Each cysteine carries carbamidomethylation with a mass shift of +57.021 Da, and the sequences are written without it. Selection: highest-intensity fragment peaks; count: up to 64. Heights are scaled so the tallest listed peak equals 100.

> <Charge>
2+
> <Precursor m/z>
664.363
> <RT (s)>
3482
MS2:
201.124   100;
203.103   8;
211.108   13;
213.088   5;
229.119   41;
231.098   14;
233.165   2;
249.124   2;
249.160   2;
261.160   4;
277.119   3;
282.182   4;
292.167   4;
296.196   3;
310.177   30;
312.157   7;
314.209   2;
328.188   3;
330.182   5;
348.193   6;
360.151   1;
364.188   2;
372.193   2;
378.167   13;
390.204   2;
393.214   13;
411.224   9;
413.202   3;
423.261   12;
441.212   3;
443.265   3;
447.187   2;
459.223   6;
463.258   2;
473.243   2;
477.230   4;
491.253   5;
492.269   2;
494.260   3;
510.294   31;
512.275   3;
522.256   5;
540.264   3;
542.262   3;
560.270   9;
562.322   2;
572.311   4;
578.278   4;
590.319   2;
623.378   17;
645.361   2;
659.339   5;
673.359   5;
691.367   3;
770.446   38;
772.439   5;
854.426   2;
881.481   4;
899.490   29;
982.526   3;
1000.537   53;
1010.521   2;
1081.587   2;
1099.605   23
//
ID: EVVTEFLSLYK (0.99)
Mods: none; Molecular formula: C63H98N12O19; Share of listed intensity explained: 82%; Backbone bonds with an ion: 8 of 10; Measured neutral mass: 1326.711 Da; Residues whose order the peaks leave open: E1-V2, Y10-K11
Assignments:
- 201.124: a2
- 203.103: int(TE-CO)
- 211.108: b2-H2O
- 213.088: int(TE-H2O)
- 229.119: b2
- 231.098: int(TE)
- 233.165: int(FL-CO)
- 249.124: int(EF-CO)
- 261.160: int(FL)
- 277.119: int(EF)
- 292.167: y2-H2O
- 296.196: int(LSL-H2O)
- 310.177: y2
- 314.209: int(LSL)
- 328.188: b3
- 330.182: int(FLS-H2O)
- 348.193: int(FLS)
- 364.188: int(SLY)
- 372.193: int(EFL-H2O)
- 378.167: int(TEF)
- 390.204: int(EFL)
- 411.224: b4-H2O
- 423.261: y3
- 491.253: int(TEFL)
- 510.294: y4
- 540.264: b5-H2O
- 623.378: y5
- 770.446: y6
- 881.481: y7-H2O
- 899.490: y7
- 982.526: y8-H2O
- 1000.537: y8
- 1081.587: y9-H2O
- 1099.605: y9

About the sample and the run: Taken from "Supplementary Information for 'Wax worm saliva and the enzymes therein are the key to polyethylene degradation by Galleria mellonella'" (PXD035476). This one is from Galleria mellonella. Experimental condition: material: saliva; time: larva; medium: beeswax. Enzyme used for proteolysis: trypsin. Run on Q Exactive HF.